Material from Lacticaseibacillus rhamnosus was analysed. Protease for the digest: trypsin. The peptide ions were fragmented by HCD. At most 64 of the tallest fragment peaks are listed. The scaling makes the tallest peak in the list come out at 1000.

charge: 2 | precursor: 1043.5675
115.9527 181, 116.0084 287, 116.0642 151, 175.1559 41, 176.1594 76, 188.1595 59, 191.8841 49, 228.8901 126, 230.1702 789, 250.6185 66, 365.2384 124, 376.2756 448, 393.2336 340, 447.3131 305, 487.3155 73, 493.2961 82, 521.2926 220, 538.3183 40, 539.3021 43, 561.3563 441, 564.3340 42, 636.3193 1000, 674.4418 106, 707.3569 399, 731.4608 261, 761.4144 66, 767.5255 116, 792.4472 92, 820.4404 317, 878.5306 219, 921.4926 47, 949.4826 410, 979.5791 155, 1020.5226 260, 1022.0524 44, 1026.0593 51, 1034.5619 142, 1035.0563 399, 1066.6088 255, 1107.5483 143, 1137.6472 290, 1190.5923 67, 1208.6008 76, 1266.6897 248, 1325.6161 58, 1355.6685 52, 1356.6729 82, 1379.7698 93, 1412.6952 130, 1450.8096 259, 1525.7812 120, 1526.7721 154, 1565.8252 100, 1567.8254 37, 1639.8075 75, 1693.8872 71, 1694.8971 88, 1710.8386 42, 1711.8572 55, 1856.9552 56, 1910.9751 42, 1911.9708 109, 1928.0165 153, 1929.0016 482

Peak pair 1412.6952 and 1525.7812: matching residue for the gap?
The gap amounts to 113.0860; the matching residue is leucine or isoleucine (L/I) at residue mass 113.0841.

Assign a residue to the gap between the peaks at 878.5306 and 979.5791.
The gap comes to 101.0485. The residue that fits is threonine (T), residue mass 101.0477.

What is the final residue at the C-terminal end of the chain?
K (lysine).

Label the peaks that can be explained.
m/z 376.2756: y1 +K(+229.16)
m/z 447.3131: y2 +A
m/z 561.3563: y3 +N
m/z 674.4418: y4 +I
m/z 731.4608: y5 +G
m/z 878.5306: y6 +F
m/z 979.5791: y7 +T
m/z 1066.6088: y8 +S
m/z 1137.6472: y9 +A
m/z 1266.6897: y10 +E
m/z 1379.7698: y11 +L
m/z 1450.8096: y12 +A
m/z 1565.8252: y13 +D
m/z 1693.8872: y14 +Q
m/z 393.2336: b1 +(+229.16)-Y
m/z 521.2926: b2 +Q
m/z 636.3193: b3 +D
m/z 707.3569: b4 +A
m/z 820.4404: b5 +L
m/z 949.4826: b6 +E
m/z 1020.5226: b7 +A
m/z 1107.5483: b8 +S
m/z 1208.6008: b9 +T
m/z 1355.6685: b10 +F
m/z 1412.6952: b11 +G
m/z 1525.7812: b12 +I
m/z 1639.8075: b13 +N
m/z 1190.5923: b9-18
m/z 365.2384: a1
m/z 493.2961: a2
m/z 792.4472: a5
m/z 921.4926: a6
m/z 1034.5619: p-18^2+
m/z 1035.0563: p-17^2+
m/z 230.1702: intact tag
m/z 1356.6729: b10 13C
m/z 1526.7721: b12 13C
m/z 1694.8971: y14 13C

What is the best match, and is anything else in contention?
(+229.16)-YQDALEASTFGINAK(+229.16)
Match confidence: 99%